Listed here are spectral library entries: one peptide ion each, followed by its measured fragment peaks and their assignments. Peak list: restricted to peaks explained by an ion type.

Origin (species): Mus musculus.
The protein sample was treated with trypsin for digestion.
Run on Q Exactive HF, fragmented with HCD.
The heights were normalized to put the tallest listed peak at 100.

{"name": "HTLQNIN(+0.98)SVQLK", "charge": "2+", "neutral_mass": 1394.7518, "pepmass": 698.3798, "peaks": [[129.102, 100, "y1-H2O+"], [130.086, 31, "y1-NH3+"], [147.112, 75, "y1+"], [187.143, 9, "TL-CO internal"], [197.128, 31, "TL-H2O internal"], [211.117, 11, "a2+"], [215.139, 24, "TL internal"], [228.133, 10, "NI internal"], [239.114, 58, "b2+"], [260.196, 24, "y2+"], [370.242, 10, "y3-H2O+"], [371.229, 15, "y3-NH3+"], [388.254, 11, "y3+"], [480.255, 9, "b4+"], [487.319, 9, "y4+"], [574.352, 28, "y5+"], [594.298, 15, "b5+"], [689.377, 50, "y6+"], [707.382, 15, "b6+"], [822.407, 9, "b7+"], [891.423, 13, "b8-H2O+"], [909.441, 11, "b8+"], [1008.511, 9, "b9+"], [1157.651, 15, "y10+"]]}
Estimated confidence: 0.99